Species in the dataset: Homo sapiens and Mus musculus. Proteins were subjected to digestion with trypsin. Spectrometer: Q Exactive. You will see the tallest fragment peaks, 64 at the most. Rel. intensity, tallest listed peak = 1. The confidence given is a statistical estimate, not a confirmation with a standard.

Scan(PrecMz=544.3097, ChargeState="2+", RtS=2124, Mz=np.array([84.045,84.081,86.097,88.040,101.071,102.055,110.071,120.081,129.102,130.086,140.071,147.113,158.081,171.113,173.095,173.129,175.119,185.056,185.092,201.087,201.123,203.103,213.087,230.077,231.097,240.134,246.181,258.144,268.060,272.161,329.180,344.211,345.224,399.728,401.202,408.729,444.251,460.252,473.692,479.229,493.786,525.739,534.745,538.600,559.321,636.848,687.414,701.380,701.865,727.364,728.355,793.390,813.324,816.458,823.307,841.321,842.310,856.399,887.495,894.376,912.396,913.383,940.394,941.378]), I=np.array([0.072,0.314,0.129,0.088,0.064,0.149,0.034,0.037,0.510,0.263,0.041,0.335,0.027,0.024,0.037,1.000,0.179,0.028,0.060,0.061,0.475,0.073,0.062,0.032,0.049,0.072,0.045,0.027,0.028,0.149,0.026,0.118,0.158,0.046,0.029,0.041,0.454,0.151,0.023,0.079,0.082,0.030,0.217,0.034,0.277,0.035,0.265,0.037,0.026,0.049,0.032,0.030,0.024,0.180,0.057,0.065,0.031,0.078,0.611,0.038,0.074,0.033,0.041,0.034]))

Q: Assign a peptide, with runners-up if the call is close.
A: TVAEKVDAVR
Conf.: 99%
Competing matches: none in contention

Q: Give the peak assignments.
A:
ion	m/z
a2	173.129
y8	887.495
b2	201.123
y8^2	444.251
immonium K-NH3	84.081
y5	559.321
y6	687.414
y7	816.458
y1	175.119
y3	345.224
y4	460.252
immonium E	102.055
b3	272.161
y6^2	344.211
immonium D	88.040
y9^2	493.786
immonium E-H2O	84.045
EK-H2O internal	240.134
AE internal	201.087
y7-H2O^2	399.728
y7^2	408.729
b4	401.202
EK internal	258.144
AEK internal	329.180
VA internal	171.113

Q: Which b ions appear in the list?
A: b2, b3 and b4.